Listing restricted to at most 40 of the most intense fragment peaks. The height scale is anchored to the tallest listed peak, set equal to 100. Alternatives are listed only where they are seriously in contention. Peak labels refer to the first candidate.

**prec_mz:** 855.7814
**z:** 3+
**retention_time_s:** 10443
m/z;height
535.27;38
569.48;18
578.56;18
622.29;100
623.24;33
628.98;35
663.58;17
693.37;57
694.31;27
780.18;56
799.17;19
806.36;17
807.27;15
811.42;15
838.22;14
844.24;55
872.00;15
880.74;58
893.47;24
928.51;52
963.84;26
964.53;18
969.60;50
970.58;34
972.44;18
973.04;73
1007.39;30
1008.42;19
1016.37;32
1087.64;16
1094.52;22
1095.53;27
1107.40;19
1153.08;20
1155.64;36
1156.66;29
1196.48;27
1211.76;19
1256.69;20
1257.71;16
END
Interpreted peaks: y4 = 535.27 | y5 = 622.29 | y6 = 693.37 | y7 = 806.36 | y8 = 893.47 | y9 = 1007.39 | y10 = 1094.52 | y14(2+) = 799.17 | b3 = 569.48 | b5 = 811.42 | b7 = 969.60 | b8 = 1155.64 | b9 = 1256.69 | b12(2+) = 780.18 | b14(2+) = 880.74 | b16(2+) = 972.44 | b17(2+) = 1016.37 | b19(2+) = 1153.08 | b20(2+) = 1196.48 | b10-18(2+) = 663.58 | y5 M+1 = 623.24 | y6 M+1 = 694.31 | b7 M+1 = 970.58 | y9 M+1 = 1008.42 | b8 M+1 = 1156.66 | b9 M+1 = 1257.71
Sequence: [TMT6plex]-LILNQSAWTSQSNSLASC[Carbamidomethyl]LSR [99%]
Modified residues: a TMT 6/10/11-plex tag on the N-terminus and carbamidomethylation on C18
Precursor mass error: +0.2 ppm
Backbone bonds with an ion: 14 of 20
Protein: Ubiquitin carboxyl-terminal hydrolase 38 (USP38, Q8NB14)
Protein positions: 415-435
Measured neutral mass: 2564.322 Da

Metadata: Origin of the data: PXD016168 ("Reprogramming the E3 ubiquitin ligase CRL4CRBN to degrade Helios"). The sample was taken from Homo sapiens. Sample conditions: run type: fraction series; strain: Jurkat; material: cells; health: T-cell acute lymphoblastic leukemia cell line; time: 4 hours; tmt channels: vehicle (DMSO) x3, ALV1 1 µM, ALV2 1 µM; fraction: 6. The digest was prepared with trypsin. Fragmentation: CID; instrument: Orbitrap Fusion Lumos. The fragment scans are low resolution (about ±0.5 m/z).